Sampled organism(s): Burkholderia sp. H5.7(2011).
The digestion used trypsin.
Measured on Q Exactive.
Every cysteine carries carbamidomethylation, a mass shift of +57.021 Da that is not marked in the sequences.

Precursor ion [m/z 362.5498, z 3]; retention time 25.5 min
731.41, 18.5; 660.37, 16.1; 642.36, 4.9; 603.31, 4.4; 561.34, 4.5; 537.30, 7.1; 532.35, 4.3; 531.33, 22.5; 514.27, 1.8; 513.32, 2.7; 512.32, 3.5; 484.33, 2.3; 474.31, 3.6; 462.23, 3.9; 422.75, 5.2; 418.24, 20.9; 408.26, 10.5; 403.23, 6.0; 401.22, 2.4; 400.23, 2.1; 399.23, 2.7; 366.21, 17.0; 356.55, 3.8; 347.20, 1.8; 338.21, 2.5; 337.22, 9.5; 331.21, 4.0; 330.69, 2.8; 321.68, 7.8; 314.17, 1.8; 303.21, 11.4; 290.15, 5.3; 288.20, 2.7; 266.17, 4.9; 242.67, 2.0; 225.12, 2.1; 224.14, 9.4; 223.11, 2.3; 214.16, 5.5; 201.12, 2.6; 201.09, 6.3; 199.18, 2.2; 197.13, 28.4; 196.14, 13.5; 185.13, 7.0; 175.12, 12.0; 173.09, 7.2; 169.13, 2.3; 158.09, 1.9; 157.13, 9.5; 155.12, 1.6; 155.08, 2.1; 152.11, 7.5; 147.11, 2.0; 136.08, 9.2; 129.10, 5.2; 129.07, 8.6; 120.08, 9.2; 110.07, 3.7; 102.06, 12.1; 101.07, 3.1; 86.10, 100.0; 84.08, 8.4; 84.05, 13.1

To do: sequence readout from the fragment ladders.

The precursor sits at m/z 362.5498 with charge 3+, so the neutral mass is 1084.628 Da.

The y series is read from the C-terminus and starts from water plus a proton (19.018):
y1 147.11: +128.09 = K
y2 303.21: +156.10 = R
y3 418.24: +115.03 = D
y4 531.33: +113.09 = L/I
y5 660.37: +129.04 = E
y6 731.41: +71.04 = A
What remains between the final y ion and the whole peptide (MH+)? 354.22 = a gap of unknown composition

Partial sequence: (354.22 Da)AELDRK. Mass does not tell L from I, so L stands for either.

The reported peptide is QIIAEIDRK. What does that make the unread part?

QII accounts for the 354.22 gap (calc. 354.227).
Peptide mass: 1084.624 Da (calculated).

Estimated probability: 0.99
Matched peaks: 84.05 immonium E-H2O | 84.08 immonium K-NH3 | 86.10 immonium L/I | 101.07 a1 | 102.06 immonium E | 129.10 y1-H2O | 147.11 y1 | 152.11 y2++ | 157.13 internal-IA-CO | 173.09 internal-AE-CO | 185.13 internal-IA | 201.09 internal-AE | 214.16 a2 | 224.14 b2-H2O | 225.12 b2-NH3 | 266.17 y4++ | 303.21 y2 | 314.17 internal-IAE | 321.68 y5-H2O++ | 330.69 y5++ | 337.22 b3-H2O | 338.21 b3-NH3 | 356.55 precursor-H2O+++ | 366.21 y6++ | 400.23 y3-H2O | 401.22 y3-NH3 | 408.26 b4-H2O | 418.24 y3 | 422.75 y7++ | 513.32 y4-H2O | 531.33 y4 | 537.30 b5-H2O | 642.36 y5-H2O | 660.37 y5 | 731.41 y6